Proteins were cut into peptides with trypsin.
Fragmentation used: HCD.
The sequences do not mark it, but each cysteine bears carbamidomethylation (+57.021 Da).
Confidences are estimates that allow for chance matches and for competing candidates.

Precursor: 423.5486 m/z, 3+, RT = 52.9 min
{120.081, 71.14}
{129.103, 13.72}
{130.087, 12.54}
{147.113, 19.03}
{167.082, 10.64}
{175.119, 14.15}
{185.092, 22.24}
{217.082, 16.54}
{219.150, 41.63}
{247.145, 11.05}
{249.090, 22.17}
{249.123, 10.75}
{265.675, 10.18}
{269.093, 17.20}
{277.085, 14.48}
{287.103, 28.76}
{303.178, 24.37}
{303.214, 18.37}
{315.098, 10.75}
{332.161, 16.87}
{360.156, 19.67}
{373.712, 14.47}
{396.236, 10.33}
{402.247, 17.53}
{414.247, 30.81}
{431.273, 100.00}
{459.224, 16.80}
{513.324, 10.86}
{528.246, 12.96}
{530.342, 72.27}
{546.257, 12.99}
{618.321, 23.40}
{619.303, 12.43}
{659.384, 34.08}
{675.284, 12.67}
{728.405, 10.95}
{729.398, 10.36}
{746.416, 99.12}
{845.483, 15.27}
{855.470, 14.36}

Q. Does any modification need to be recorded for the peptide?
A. Yes (oxidation on M1).

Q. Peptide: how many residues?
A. Its length is 10 residues.

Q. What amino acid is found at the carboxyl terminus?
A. Lysine, K.

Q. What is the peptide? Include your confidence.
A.
- M[+15.9949]EFVSEVQRK (confidence 0.99)

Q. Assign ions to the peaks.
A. 120.081 imm F; 129.103 y1-18; 130.087 y1-17; 147.113 y1; 217.082 SE internal; 219.150 FV-28 internal; 247.145 FV internal; 249.090 a2; 265.675 y4^2; 277.085 b2; 303.214 y2; 360.156 b3-64; 373.712 y6^2; 414.247 y3-17; 431.273 y3; 459.224 b4-64; 530.342 y4; 546.257 b5-64; 659.384 y5; 728.405 y6-18; 746.416 y6; 845.483 y7